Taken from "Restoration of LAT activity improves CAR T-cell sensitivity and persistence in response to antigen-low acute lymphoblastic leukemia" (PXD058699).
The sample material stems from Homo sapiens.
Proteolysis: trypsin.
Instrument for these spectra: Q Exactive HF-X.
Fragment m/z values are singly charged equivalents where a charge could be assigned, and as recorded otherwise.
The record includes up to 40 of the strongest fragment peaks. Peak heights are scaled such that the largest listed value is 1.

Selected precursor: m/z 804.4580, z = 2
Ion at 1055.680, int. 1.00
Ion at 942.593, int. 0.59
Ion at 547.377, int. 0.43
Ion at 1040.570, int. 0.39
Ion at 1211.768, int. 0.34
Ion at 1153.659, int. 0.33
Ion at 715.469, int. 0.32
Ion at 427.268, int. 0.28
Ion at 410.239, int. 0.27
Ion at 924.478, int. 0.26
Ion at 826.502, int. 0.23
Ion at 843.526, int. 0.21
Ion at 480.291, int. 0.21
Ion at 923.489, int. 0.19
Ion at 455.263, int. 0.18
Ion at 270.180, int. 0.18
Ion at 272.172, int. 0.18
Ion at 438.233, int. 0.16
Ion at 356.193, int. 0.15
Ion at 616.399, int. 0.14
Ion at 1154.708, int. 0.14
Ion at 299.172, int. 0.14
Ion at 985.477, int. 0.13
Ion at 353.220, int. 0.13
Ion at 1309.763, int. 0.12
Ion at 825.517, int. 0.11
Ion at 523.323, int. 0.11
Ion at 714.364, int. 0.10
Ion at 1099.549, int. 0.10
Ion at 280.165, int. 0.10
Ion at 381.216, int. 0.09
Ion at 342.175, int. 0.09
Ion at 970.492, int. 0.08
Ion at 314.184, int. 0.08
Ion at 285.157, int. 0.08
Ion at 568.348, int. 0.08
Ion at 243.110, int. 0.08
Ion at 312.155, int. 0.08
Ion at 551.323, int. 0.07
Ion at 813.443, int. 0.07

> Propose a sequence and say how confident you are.
LGQGVLVQVS(ph)PSLVK(+4) (very high)

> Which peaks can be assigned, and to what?
547.38: y5, 813.44: y7, 1040.57: y9, 1153.66: y10, 299.17: b3, 356.19: b4, 455.26: b5, 568.35: b6, 616.40: y6-H3PO4, 715.47: y7-H3PO4, 843.53: y8-H3PO4, 923.49: y8-H2O, 924.48: y8-NH3, 942.59: y9-H3PO4, 1055.68: y10-H3PO4, 1211.77: y12-H3PO4, 438.23: b5-NH3, 551.32: b6-NH3, 427.27: a5, 243.11: int GQG, 270.18: int GVL, 285.16: int QGV, 342.18: int GQGV